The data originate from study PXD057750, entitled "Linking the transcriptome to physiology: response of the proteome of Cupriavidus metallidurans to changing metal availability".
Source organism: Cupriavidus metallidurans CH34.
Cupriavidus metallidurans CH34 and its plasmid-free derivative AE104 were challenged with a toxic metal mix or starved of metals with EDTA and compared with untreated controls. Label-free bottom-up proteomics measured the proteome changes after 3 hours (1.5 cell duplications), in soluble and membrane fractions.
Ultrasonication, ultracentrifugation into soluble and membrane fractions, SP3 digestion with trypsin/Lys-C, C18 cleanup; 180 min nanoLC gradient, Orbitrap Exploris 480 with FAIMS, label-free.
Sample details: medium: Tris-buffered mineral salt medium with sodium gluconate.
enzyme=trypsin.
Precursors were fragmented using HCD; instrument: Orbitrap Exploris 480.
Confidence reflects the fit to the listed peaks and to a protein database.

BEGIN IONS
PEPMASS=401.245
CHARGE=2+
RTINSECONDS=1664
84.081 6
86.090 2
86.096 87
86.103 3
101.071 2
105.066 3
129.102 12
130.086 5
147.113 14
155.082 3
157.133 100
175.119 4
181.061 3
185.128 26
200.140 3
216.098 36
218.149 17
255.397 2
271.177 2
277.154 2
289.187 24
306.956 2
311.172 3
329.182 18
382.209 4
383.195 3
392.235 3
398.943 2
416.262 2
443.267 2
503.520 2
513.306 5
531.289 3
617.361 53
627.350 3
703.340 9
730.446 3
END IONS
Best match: ALSQIAAK
Est. probability: 99%
Modified residues: none; Formula: C35H64N10O11; Theoretical neutral mass: 800.4756 Da; Protein's organism: Cupriavidus metallidurans; Observed mass: 800.475 Da
Assigned peaks:
84.08  immonium K-17
86.10  immonium L/I
101.07  immonium Q
129.10  y1-18
130.09  y1-17
147.11  y1
157.13  a2
185.13  b2
200.14  y2-18
216.10  int. SQ
218.15  y2
271.18  y3-18
289.19  y3
311.17  int. LSQ-18
329.18  int. LSQ
382.21  b4-18
383.20  b4-17
392.24  precursor-18^2
513.31  b5
617.36  y6
730.45  y7